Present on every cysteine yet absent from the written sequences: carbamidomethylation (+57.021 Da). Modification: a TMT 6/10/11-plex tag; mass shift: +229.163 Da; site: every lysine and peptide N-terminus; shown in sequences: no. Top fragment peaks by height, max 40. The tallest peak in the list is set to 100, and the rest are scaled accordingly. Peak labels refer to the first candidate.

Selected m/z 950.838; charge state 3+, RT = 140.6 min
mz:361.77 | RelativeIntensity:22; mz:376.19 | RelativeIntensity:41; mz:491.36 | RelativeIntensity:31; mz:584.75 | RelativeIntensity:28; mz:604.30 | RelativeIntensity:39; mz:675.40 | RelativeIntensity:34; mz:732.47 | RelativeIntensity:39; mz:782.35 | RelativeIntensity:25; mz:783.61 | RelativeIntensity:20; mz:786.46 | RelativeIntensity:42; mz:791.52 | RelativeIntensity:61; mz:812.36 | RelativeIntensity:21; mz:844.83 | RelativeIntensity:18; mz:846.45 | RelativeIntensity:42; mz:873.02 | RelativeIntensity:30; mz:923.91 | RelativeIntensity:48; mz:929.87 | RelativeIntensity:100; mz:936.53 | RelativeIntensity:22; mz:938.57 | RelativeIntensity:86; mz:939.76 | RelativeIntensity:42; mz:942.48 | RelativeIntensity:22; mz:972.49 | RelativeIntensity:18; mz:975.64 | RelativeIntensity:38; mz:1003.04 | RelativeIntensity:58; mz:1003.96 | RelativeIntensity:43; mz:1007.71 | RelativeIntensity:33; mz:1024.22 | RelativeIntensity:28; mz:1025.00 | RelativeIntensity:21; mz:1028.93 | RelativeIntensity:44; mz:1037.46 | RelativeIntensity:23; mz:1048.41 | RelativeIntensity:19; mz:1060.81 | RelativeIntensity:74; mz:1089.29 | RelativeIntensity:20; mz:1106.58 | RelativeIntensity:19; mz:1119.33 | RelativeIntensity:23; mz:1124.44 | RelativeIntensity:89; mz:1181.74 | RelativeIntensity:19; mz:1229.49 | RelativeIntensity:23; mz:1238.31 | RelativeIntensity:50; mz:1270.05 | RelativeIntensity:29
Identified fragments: 376.19 [y1], 491.36 [y2], 604.30 [y3], 675.40 [y4], 732.47 [y5], 846.45 [y6], 975.64 [y7], 1106.58 [y8], 791.52 [b9^2], 873.02 [b10^2], 938.57 [b11^2], 1124.44 [b15^2], 1238.31 [b17^2], 782.35 [b9-H2O^2], 1229.49 [y17^2 or b17-H2O^2]
Possible identities:
1) YKPMM[Oxidation]IITEYMENGALDK (50%)
2) YKPM[Oxidation]MIITEYMENGALDK (50%)
Localization is not certain.
Source protein: Ephrin type-A receptor 2 (EPHA2, P29317)
Residues: 685-702

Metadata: The biological source of the sample is Homo sapiens. Enzyme: trypsin. Instrument: Orbitrap Fusion (fragmentation by CID). Expect fragment mass errors of up to 0.5 m/z.